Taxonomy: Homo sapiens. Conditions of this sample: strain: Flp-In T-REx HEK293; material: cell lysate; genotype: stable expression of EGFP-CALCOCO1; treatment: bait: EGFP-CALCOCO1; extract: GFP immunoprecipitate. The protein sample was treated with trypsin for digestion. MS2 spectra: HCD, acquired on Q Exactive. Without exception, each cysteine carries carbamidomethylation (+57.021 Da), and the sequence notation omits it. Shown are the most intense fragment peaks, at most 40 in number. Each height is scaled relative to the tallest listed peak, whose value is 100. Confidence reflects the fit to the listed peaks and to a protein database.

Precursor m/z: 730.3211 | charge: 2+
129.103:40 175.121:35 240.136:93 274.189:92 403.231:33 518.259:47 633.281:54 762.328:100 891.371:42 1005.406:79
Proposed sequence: [Gln->pyro-Glu]-QKNTNEEDDEVR
Assignment confidence: almost certain, 99%
Modified residues: cyclisation to pyroglutamate on the N-terminus | Monoisotopic mass: 1458.6223 Da | Precursor mass error: +3.7 ppm | Intensity explained: 93% | Bond coverage: 9 of 11 | Protein's organism: Homo sapiens | Observed mass: 1458.628 Da | Order not fixed by the main ion series: Q1-K2, N3-T4
Peak identities: y6 at 762.328, b2 at 240.136, y2 at 274.189, y8 at 1005.406, y5 at 633.281, y4 at 518.259, y7 at 891.371, y1 at 175.121, y3 at 403.231